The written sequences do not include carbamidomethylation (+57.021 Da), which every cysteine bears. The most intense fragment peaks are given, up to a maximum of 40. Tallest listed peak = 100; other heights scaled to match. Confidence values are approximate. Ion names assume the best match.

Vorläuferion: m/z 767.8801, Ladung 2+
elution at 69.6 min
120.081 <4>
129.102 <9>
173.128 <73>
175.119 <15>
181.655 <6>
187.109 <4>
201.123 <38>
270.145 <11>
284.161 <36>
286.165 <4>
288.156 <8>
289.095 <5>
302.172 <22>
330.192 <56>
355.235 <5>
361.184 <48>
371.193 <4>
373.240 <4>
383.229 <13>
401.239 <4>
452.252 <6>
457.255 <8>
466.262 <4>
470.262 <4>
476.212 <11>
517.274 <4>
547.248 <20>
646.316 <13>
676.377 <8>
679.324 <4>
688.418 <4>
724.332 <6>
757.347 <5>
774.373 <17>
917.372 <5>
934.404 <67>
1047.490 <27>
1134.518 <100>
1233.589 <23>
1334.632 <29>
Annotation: 175.119: y1+ +R; 361.184: y3+ +GE; 476.212: y4+ +D; 547.248: y5+ +A; 646.316: y6+ +V; 774.373: y7+ +Q; 934.404: y8+ +C; 1047.490: y9+ +I; 1134.518: y10+ +S; 1233.589: y11+ +V; 1334.632: y12+ +T; 201.123: b2+ +TV; 302.172: b3+ +T; 401.239: b4+ +V; 757.347: y7-NH3+; 917.372: y8-NH3+; 284.161: b3-H2O+; 383.229: b4-H2O+; 470.262: b5-H2O+; 173.128: a2+; 187.109: internal VS; 270.145: internal TVS-H2O; 288.156: internal TVS; 289.095: internal CQ
Best hit: TVTVSICQVADGER
Certainty: confident, 99%
Mods: only the fixed ones
Precursor mass error: -0.0 ppm
Intensity explained: 82%
Backbone bonds with an ion: 11 of 13
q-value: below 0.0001

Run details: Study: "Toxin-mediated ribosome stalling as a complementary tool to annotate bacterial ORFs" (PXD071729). The biological material was derived from Mycobacterium tuberculosis H37Rv. Cleavage enzyme: trypsin. The peptides were measured on Orbitrap Eclipse.